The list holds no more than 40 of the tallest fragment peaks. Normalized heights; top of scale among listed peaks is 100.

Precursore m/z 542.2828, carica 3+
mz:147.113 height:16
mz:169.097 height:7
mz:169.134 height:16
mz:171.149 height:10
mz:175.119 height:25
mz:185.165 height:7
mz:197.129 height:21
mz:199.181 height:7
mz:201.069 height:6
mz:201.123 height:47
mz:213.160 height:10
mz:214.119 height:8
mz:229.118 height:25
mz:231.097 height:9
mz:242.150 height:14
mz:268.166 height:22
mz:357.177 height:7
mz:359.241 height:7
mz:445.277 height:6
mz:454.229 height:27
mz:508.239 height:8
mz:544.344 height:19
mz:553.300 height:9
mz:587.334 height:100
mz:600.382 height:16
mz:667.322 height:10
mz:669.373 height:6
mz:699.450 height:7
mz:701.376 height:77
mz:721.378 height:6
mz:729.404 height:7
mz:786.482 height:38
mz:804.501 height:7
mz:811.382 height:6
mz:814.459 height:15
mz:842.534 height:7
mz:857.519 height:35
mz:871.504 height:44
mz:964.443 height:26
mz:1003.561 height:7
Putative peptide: EEPVAADVINPMALR
Confidence: probable
Next best: nothing close
Modified residues: none | Chemical formula: C70H117N19O23S | Mass error: -1.5 ppm | Intensity explained: 43% | Cleavages seen: 5 of 14 | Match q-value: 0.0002 | Source protein: U4/U6.U5 tri-snRNP-associated protein 1 (Sart1, Q9Z315) | Protein's organism: Mus musculus | Order taken from the database: E1-V8, P11-M12, A13-L14
Annotation:
* 175.12 = y(1)
* 231.10 = a(2)
* 242.15 = internal VAA
* 268.17 = internal PVA
* 357.18 = internal VAAD
* 359.24 = y(3)
* 454.23 = internal PVAAD
* 508.24 = b(5)-18
* 553.30 = internal PVAADV
* 587.33 = y(5)
* 701.38 = y(6)
* 811.38 = b(8)
* 814.46 = y(7)

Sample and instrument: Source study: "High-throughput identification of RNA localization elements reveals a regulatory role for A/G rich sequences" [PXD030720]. organism=Mus musculus. Conditions of this sample: material: RNA pull-down eluate from differentiated neuronal cell lysate; extract: desthiobiotinylated RNA affinity purification. Digestion: trypsin. MS instrument: Q Exactive HF. The software merged each recognised isotope cluster into one peak at charge 1.